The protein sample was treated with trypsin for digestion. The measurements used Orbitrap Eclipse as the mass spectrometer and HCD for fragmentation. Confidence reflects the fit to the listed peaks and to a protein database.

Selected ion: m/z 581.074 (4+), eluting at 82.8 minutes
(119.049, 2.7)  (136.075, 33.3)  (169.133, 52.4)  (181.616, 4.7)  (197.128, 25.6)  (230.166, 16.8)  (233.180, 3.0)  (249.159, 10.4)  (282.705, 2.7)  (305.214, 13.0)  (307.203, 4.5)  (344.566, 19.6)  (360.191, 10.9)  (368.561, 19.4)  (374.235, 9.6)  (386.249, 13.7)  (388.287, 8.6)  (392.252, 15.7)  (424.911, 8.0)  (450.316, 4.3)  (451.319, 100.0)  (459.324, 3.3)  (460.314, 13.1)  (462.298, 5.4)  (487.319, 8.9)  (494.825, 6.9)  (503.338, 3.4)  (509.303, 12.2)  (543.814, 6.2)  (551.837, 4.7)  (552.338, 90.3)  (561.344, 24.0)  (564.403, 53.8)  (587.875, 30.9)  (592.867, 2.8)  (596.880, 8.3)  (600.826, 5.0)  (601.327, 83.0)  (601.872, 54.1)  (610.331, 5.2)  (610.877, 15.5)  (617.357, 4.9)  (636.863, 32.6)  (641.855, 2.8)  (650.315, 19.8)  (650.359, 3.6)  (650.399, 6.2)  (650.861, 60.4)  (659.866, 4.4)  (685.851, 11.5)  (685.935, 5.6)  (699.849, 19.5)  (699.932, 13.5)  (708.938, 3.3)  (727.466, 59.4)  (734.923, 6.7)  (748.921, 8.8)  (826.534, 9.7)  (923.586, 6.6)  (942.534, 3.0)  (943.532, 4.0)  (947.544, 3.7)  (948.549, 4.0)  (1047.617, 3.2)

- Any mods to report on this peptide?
  Yes, this peptide carries a TMTpro tag on the N-terminus, phosphorylation on S1, a TMTpro tag on K3, phosphorylation on S4 and a TMTpro tag on K11.

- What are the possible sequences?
  [TMTpro]-S[Phospho]IK[TMTpro]S[Phospho]DVPVYLK[TMTpro] - 99%

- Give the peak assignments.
  451.32 (y1); 564.40 (y2); 282.71 (y2(2+)); 727.47 (y3); 826.53 (y4); 923.59 (y5); 462.30 (y5(2+)); 617.36 (y10(3+)); 509.30 (b3(2+)); 650.32 (b5(2+)); 699.85 (b6(2+)); 487.32 (b2-98); 460.31 (b3-98(2+)); 543.81 (b4-98(2+)); 601.33 (b5-98(2+)); 650.86 (b6-98(2+)); 748.92 (b8-98(2+)); 169.13 (int. VP-28); 197.13 (int. VP); 360.19 (int. PVY); 136.08 (Y immonium); 305.21 (cleaved tag)

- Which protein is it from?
  Centrosomal protein of 170 kDa (CEP170, Q5SW79), residues 356 to 366.

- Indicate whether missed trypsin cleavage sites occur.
  1 skipped, after K3.